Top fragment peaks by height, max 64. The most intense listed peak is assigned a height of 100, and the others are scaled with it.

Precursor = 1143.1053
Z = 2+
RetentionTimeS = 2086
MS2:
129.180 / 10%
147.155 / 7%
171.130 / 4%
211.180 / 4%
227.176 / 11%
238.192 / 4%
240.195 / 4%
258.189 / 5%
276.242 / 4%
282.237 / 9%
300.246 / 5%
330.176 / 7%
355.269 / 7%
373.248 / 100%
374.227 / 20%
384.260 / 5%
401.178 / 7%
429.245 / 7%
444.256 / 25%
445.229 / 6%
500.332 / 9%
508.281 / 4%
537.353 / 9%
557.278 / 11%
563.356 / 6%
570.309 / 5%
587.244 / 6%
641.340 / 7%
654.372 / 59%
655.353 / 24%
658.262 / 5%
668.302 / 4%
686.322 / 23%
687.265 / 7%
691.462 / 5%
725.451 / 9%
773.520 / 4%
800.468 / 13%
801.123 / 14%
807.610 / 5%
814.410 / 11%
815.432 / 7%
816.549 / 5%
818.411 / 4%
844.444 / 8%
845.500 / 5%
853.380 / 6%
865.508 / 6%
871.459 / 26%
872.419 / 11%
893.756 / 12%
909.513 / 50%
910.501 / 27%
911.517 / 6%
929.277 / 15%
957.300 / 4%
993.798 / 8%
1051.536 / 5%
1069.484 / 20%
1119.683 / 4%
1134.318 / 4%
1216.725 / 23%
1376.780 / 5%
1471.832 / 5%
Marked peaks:
909.51  y9
1471.83  y15
800.47  y16++ +K
814.41  b8
668.30  b7-H2O
Plausible peptides: {"VAEEAGEKGPTPPLPSAPLAPEK": "60%"}
Measured neutral mass: 2284.196 Da

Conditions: Conditions of this sample: run type: standard. The technique used to fragment the peptides was HCD. These are synthetic peptides, not a digest.